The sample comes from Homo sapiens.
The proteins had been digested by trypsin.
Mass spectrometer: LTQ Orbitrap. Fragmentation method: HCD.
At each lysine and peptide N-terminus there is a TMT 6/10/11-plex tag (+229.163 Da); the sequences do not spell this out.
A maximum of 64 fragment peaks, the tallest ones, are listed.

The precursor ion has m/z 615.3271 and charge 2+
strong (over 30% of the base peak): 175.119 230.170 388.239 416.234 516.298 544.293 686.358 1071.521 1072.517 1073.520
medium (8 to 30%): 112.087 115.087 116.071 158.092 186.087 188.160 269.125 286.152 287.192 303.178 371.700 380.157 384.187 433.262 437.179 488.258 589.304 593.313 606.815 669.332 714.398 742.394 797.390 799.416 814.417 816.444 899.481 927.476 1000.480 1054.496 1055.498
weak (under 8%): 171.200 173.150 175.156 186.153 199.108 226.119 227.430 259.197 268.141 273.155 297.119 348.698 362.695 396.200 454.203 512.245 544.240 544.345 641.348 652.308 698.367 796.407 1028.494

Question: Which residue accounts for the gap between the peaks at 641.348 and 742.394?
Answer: The separation is 101.046, consistent with threonine (T) at residue mass 101.048.

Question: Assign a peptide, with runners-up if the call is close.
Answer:
  GEQPTGQQR (99%)

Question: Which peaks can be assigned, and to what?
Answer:
y1 175.119
y2 303.178
y4 488.258
y5 589.304
y6 686.358
y7 814.417
b1 287.192
b2 416.234
b3 544.293
b4 641.348
b5 742.394
b6 799.416
b7 927.476
y1-NH3 158.092
y2-NH3 286.152
y6-NH3 669.332
y7-H2O 796.407
y7-NH3 797.390
a1 259.197
a2 388.239
a3 516.298
a5 714.398
a7 899.481
p-NH3++ 606.815
GQ internal 186.087
PT internal 199.108
QP internal 226.119
QPTG internal 384.187
PTGQQ internal 512.245
imm(R-NH3) 112.087
whole tag 230.170